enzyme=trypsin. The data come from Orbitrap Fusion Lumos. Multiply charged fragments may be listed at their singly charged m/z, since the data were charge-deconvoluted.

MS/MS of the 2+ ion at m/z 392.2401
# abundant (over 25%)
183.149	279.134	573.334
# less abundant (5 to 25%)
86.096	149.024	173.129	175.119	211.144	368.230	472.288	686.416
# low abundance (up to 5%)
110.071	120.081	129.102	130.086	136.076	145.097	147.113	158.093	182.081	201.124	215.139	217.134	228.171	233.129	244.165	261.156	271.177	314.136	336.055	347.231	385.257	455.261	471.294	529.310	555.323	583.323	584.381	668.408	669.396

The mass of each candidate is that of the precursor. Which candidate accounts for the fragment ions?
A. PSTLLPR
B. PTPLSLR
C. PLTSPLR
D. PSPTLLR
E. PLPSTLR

C
Matched b and y ions by option: 3 for A, 2 for B, 6 for C, 2 for D and 4 for E.

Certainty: 0.99
Peak assignments:
86.096,Imm-L/I
158.093,y1-NH3
175.119,y1
183.149,a2
211.144,b2
215.139,internal LT
271.177,y2-NH3
368.230,y3-NH3
385.257,y3
455.261,y4-NH3
472.288,y4
555.323,y5-H2O
573.334,y5
668.408,y6-H2O
669.396,y6-NH3
686.416,y6